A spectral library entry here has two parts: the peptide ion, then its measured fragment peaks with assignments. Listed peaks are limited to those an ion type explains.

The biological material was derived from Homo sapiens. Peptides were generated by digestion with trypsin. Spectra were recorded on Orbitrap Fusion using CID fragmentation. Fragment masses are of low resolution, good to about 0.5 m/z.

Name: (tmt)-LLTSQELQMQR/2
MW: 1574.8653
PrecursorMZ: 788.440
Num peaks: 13
315.3 13 a1
343.3 22 b1
456.3 22 b2
616.2 14 a4
675.4 30 y5
772.3 25 b5
779.5 100 precursor-H2O²⁺
901.4 30 b6
1120.3 33 y9
1142.4 14 b8
1233.3 29 y10
1234.2 16 y10 M+1
1401.7 12 b10
Chance of being right: 0.99

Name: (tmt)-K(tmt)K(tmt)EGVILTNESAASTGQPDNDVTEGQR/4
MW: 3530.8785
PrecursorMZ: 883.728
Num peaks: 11
360.2 3 y3
566.1 17 b4²⁺ or y10²⁺
590.3 6 y5
677.3 17 b13³⁺
689.3 2 y6
709.1 3 y13²⁺
801.8 100 b17³⁺
981.8 16 b22³⁺
1058.6 22 b14²⁺ or b24³⁺
1109.1 4 b15²⁺
1120.2 12 b26³⁺
Chance of being right: 0.99

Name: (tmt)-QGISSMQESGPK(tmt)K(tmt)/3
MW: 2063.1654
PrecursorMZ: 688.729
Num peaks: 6
376.3 23 y1
444.5 26 y4²⁺
487.8 100 y5²⁺
528.5 27 b3
845.2 32 b12²⁺ or y12-H2O²⁺
854.0 78 y12²⁺
Chance of being right: 0.99